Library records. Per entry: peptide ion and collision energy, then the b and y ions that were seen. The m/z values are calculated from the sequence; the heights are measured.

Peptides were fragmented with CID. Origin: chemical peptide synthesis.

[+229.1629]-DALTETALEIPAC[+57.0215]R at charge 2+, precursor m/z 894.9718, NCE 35
335.150 2 y2
345.197 36 b1
406.187 1 y3
416.234 30 b2
503.239 62 y4
529.318 35 b3
616.324 92 y5
630.366 21 b4
687.358 1 y12++
722.877 2 y13++
745.366 23 y6
759.409 43 b5
858.450 26 y7
860.456 30 b6
929.487 28 y8
931.493 35 b7
1030.535 48 y9
1044.578 37 b8
1159.578 24 y10
1173.620 100 b9
1260.625 49 y11
1286.704 52 b10
1373.709 19 y12
1444.746 29 y13
1454.794 1 b12
1614.825 4 b13

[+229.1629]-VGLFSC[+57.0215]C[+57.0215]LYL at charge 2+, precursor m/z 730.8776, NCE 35
295.165 23 y2
329.239 19 b1
499.344 13 b3
568.280 10 y4
646.413 42 b4
815.343 10 y6
893.475 10 b6
962.411 10 y7
1053.506 16 b7
1132.517 10 y9
1166.590 100 b8

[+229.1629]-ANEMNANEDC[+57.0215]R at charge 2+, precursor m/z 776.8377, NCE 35
301.207 5 b1
335.150 66 y2
415.250 8 b2
450.177 8 y3
544.293 18 b3
675.333 8 b4
693.262 5 y5
764.299 5 y6
789.376 5 b5
860.413 8 b6
878.342 8 y7
974.456 8 b7
1009.383 13 y8
1103.499 11 b8
1138.425 3 y9
1218.526 100 b9
1252.468 8 y10
1378.557 3 b10

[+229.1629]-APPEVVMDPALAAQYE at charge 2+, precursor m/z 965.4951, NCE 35
301.207 11 b1
311.124 8 y2
439.182 8 y3
510.219 17 y4
581.257 19 y5
624.355 8 b4
694.341 14 y6
723.424 28 b5
765.378 6 y7
822.492 42 b6
862.430 64 y8
953.533 39 b7
977.457 14 y9
1068.560 100 b8
1108.498 22 y10
1165.612 3 b9
1207.566 22 y11
1236.650 28 b10
1306.635 3 y12
1349.734 47 b11
1420.771 44 b12
1491.808 31 b13
1619.866 6 b14
1629.783 33 y15

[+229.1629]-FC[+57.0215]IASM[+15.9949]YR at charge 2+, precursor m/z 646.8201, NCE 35
322.147 8 y5++
338.182 26 y2
377.239 64 b1
378.689 14 y6++
458.704 1 y7++
485.218 3 y3
537.269 62 b2
572.250 35 y4
650.353 43 b3
721.390 100 b4
756.371 20 y6
808.422 63 b5
916.402 52 y7
955.458 38 b6
1118.521 26 b7

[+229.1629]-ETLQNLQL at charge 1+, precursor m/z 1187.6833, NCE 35
359.213 3 b1
460.260 6 b2
573.345 10 b3
701.403 24 b4
815.446 43 b5
829.478 2 y7
928.530 67 b6
1056.589 100 b7

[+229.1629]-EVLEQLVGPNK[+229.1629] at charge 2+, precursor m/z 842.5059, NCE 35
359.213 17 b1
376.276 10 y1
458.281 18 b2
490.319 3 y2
571.365 18 b3
587.371 30 y3
644.393 100 y4
700.408 30 b4
743.461 40 y5
828.466 29 b5
856.545 14 y6
941.551 55 b6
984.604 14 y7
1040.619 58 b7
1097.640 23 b8
1113.646 12 y8
1226.731 11 y9
1308.736 3 b10
1325.799 7 y10

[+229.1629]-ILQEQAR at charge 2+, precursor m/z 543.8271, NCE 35
175.119 27 y1
246.156 5 y2
316.162 3 y5++
343.254 54 b1
372.704 1 y6++
374.215 68 y3
456.338 58 b2
503.257 16 y4
584.397 57 b3
631.316 26 y5
713.440 84 b4
744.400 100 y6
841.498 47 b5
912.535 46 b6

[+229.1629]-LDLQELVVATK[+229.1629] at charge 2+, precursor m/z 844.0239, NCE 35
343.254 14 b1
376.276 27 y1
458.281 100 b2
477.323 54 y2
548.361 84 y3
571.365 27 b3
647.429 84 y4
672.900 2 y10++
699.424 43 b4
746.497 51 y5
828.466 71 b5
859.581 45 y6
941.551 85 b6
988.624 39 y7
1040.619 97 b7
1116.683 30 y8
1139.687 65 b8
1210.724 34 b9
1229.767 62 y9
1311.772 9 b10
1344.794 27 y10

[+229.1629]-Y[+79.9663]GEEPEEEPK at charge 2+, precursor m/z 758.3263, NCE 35
244.166 24 y2
373.208 5 y3
429.198 5 y7++
473.200 14 b1
502.251 15 y4
530.221 3 b2
631.293 5 y5
659.264 24 b3
728.346 52 y6
788.307 78 b4
857.389 9 y7
885.359 3 b5
986.431 3 y8
1014.402 32 b6
1043.453 5 y9
1143.444 34 b7
1272.487 100 b8

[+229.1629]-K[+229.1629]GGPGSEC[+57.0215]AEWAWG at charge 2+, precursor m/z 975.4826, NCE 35
536.314 2 b7++
587.428 4 b1
616.329 4 b8++
644.450 2 b2
651.847 7 b9++
701.471 3 b3
716.369 38 b10++
798.524 1 b4
809.408 49 b11++
844.927 100 b12++
855.545 2 b5
879.345 3 y7
937.967 27 b13++
942.577 7 b6
1071.620 4 b7
1231.651 1 b8
1249.494 1 y11
1302.688 2 b9
1431.730 4 b10

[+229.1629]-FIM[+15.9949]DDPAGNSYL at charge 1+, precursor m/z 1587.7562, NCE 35
490.323 7 b2
637.358 4 b3
721.352 8 y7
752.385 25 b4
836.378 1 y8
867.412 100 b5
964.465 1 b6
1035.502 11 b7
1092.523 5 b8
1098.441 1 y10
1206.566 16 b9
1211.525 5 y11
1293.598 13 b10
1456.662 22 b11

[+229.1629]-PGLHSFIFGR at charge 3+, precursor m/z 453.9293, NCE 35
175.119 4 y1
232.140 3 y2
317.697 91 b4++
320.184 1 y5++
327.223 1 b1
361.213 97 b5++
363.700 4 y6++
379.209 43 y3
384.244 6 b2
432.230 49 y7++
434.748 37 b6++
491.290 18 b7++
492.293 57 y4
497.328 100 b3
517.283 3 y9++
564.824 6 b8++
593.335 7 b9++
634.387 15 b4
639.361 62 y5
721.419 2 b5
726.393 90 y6
863.452 1 y7

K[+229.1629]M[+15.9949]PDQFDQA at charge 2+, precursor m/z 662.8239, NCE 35
218.114 2 y2
333.140 2 y3
423.223 2 b5++
480.209 5 y4
496.757 4 b6++
505.301 38 b2
554.271 12 b7++
602.353 2 b3
608.267 6 y5
618.300 100 b8++
717.380 6 b4
820.347 33 y7
845.439 10 b5
992.507 9 b6
1107.534 9 b7